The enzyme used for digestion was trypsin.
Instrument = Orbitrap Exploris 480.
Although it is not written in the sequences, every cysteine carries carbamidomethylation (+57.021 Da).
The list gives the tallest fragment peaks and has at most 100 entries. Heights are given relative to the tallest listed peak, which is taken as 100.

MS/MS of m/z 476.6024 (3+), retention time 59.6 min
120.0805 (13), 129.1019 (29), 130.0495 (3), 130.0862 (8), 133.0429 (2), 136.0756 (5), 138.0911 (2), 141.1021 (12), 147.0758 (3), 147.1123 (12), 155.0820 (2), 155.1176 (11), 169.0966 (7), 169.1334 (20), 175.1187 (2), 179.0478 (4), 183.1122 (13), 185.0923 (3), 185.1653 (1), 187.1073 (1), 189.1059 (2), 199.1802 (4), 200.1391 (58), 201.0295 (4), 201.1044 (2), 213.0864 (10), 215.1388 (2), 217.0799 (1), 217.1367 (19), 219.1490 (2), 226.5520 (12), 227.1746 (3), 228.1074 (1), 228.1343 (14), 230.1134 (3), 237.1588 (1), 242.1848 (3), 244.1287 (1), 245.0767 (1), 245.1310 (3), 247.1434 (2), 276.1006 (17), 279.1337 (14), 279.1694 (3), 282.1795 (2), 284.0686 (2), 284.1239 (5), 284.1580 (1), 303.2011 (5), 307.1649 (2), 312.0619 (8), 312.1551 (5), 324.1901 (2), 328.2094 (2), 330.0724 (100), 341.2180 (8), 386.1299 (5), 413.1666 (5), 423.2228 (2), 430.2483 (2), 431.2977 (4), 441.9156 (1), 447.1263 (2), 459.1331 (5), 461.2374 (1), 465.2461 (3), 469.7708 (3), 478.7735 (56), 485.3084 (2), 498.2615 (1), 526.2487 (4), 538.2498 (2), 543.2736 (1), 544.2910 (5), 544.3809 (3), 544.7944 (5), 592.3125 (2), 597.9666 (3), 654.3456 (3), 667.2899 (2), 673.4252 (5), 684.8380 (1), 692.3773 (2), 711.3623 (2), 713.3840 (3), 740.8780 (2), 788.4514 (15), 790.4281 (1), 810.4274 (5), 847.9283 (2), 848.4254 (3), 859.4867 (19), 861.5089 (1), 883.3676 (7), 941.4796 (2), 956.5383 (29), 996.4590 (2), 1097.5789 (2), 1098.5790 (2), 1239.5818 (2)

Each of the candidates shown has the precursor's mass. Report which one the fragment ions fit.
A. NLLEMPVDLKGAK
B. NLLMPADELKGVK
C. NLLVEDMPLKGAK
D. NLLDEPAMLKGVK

(B)
b and y ion matches: 5 for A, 13 for B, 6 for C and 7 for D.

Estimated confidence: 0.99
Peak annotations:
147.1123 → y1+
303.2011 → y3+
431.2977 → y4+
544.3809 → y5+
673.4252 → y6+
788.4514 → y7+
859.4867 → y8+
430.2483 → y8++
956.5383 → y9+
478.7735 → y9++
544.2910 → y10++
228.1343 → b2+
341.2180 → b3+
129.1019 → y1-H2O+
130.0862 → y1-NH3+
328.2094 → y6-H2O++
469.7708 → y9-H2O++
324.1901 → b3-NH3+
200.1391 → a2+
284.1239 → int. PAD
413.1666 → int. PADE
526.2487 → int. PADEL
654.3456 → int. PADELK
544.7944 → y10++ isotope